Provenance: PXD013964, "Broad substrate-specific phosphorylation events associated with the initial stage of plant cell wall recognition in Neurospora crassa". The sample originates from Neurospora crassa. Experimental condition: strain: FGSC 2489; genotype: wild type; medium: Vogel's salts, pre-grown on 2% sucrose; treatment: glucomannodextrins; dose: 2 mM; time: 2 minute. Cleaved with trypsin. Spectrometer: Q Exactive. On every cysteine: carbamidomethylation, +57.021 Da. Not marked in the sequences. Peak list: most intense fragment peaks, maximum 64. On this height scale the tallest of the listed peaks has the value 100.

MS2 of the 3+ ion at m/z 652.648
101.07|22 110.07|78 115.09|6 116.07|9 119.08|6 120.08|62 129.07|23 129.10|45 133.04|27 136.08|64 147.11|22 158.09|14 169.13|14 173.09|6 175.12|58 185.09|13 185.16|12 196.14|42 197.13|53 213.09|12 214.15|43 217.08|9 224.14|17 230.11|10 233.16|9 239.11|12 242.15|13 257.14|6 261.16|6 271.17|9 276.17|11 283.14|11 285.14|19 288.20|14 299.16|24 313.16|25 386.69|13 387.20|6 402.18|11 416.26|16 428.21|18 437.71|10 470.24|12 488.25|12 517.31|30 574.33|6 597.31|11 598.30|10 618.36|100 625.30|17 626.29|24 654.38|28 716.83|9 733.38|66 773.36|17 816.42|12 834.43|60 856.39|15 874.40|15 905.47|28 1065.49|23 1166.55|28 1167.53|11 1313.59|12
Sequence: QIYTHFTCATDTTQIR (secure, 99%)
Chemical formula: C84H130N24O28S | Intensity explained: 69% | Bond coverage: 11 of 15 | Protein: Guanine nucleotide-binding protein alpha-1 subunit (gna-1, Q05425) | Location: 317-332 | Taxon: Neurospora crassa | Stretches of unproven order: Q1-I2, Y3-F6
Annotated peaks:
101.07|22(a1) 110.07|78(immonium H) 115.09|6(n/a) 116.07|9(n/a) 119.08|6(n/a) 120.08|62(immonium F) 129.07|23(n/a) 129.10|45(n/a) 133.04|27(immonium C(cam)) 136.08|64(immonium Y) 147.11|22(n/a) 158.09|14(y1-17) 169.13|14(n/a) 173.09|6(internal AT) 175.12|58(y1) 185.09|13(n/a) 185.16|12(n/a) 196.14|42(n/a) 197.13|53(n/a) 213.09|12(n/a) 214.15|43(a2) 217.08|9(internal TD) 224.14|17(b2-18) 230.11|10(internal TQ) 233.16|9(n/a) 239.11|12(internal TH) 242.15|13(b2) 257.14|6(internal HF-28) 261.16|6(n/a) 271.17|9(y2-17) 276.17|11(n/a) 283.14|11(n/a) 285.14|19(internal HF) 288.20|14(y2) 299.16|24(n/a) 313.16|25(b5-18^2+) 386.69|13(b6-18^2+) 387.20|6(b3-18) 402.18|11(internal YTH) 416.26|16(y3) 428.21|18(n/a) 437.71|10(n/a) 470.24|12(n/a) 488.25|12(b4-18) 517.31|30(y4) 574.33|6(n/a) 597.31|11(n/a) 598.30|10(n/a) 618.36|100(y5) 625.30|17(b5-18) 626.29|24(b5-17) 654.38|28(n/a) 716.83|9(y12-18^2+) 733.38|66(y6) 773.36|17(b6-17) 816.42|12(y7-18) 834.43|60(y7) 856.39|15(n/a) 874.40|15(b7-17) 905.47|28(y8) 1065.49|23(y9) 1166.55|28(y10) 1167.53|11(n/a) 1313.59|12(n/a)